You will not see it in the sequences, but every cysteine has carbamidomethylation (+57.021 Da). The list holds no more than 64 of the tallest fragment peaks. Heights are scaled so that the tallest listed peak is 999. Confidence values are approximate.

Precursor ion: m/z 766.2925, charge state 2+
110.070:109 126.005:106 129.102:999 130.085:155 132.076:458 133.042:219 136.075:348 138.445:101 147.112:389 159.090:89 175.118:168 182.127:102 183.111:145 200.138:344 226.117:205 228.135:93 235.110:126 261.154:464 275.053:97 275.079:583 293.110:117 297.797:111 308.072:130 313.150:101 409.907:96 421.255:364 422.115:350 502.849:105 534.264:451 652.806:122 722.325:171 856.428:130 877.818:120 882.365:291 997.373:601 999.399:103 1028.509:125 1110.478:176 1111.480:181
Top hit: NCM[Oxidation]LDCGMCLNK
Certainty: confident, 99%
Other possibilities: none close
PTMs: oxidation on M3; Theoretical neutral mass: 1530.5757 Da; Error: -3.5 ppm; Matched intensity: 55%; Bond coverage: 8 of 11; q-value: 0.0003; Precursor neutral mass: 1530.570 Da; Order not shown by the fragments: N1-C2, G7-M8, C9-L10
Fragment assignments:
110.070 109 unassigned
126.005 106 unassigned
129.102 999 y1-18
130.085 155 y1-17
132.076 458 unassigned
133.042 219 C(cam) immonium
136.075 348 unassigned
138.445 101 unassigned
147.112 389 y1
159.090 89 unassigned
175.118 168 unassigned
182.127 102 unassigned
183.111 145 unassigned
200.138 344 unassigned
226.117 205 unassigned
228.135 93 unassigned
235.110 126 unassigned
261.154 464 y2
275.053 97 unassigned
275.079 583 b2
293.110 117 unassigned
297.797 111 unassigned
308.072 130 unassigned
313.150 101 unassigned
409.907 96 unassigned
421.255 364 unassigned
422.115 350 b3
502.849 105 unassigned
534.264 451 y4
652.806 122 unassigned
722.325 171 y6
856.428 130 unassigned
877.818 120 unassigned
882.365 291 y7
997.373 601 y8
999.399 103 unassigned
1028.509 125 unassigned
1110.478 176 y9
1111.480 181 y9 isotope

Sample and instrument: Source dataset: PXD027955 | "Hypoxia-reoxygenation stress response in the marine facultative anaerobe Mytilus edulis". The biological material was derived from Mytilus edulis. Recorded for this sample: material: digestive gland mitochondria; extract: phosphoprotein enrichment; treatment: normoxic control. Peptides were produced with trypsin as the protease. Source instrument: Q Exactive.